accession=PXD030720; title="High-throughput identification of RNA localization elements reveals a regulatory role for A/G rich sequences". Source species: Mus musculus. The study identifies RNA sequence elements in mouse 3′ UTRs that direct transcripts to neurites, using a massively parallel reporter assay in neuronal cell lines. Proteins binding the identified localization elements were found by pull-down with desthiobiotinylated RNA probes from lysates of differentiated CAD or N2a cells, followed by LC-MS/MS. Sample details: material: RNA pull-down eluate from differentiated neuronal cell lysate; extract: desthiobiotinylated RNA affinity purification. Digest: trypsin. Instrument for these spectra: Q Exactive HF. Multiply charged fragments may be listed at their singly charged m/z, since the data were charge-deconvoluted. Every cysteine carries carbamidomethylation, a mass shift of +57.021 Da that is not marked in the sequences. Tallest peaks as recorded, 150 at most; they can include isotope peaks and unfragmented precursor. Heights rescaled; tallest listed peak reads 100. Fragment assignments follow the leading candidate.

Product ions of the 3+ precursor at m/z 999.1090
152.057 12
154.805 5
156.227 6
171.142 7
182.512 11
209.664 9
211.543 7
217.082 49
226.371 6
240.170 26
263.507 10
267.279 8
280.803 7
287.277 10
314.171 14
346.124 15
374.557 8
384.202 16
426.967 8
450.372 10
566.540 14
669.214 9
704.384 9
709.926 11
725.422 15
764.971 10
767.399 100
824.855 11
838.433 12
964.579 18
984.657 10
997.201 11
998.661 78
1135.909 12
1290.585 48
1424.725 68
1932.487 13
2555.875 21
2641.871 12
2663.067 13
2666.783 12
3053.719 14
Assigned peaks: y7+ (767.399), y7++ (384.202), y8+ (838.433), b2+ (217.082), b3+ (346.124)
Peptide: SEEAPAGDGDEGGSPNSGPFADLAPGAVHMR
Probability correct: 60%
Measured neutral mass: 2994.305 Da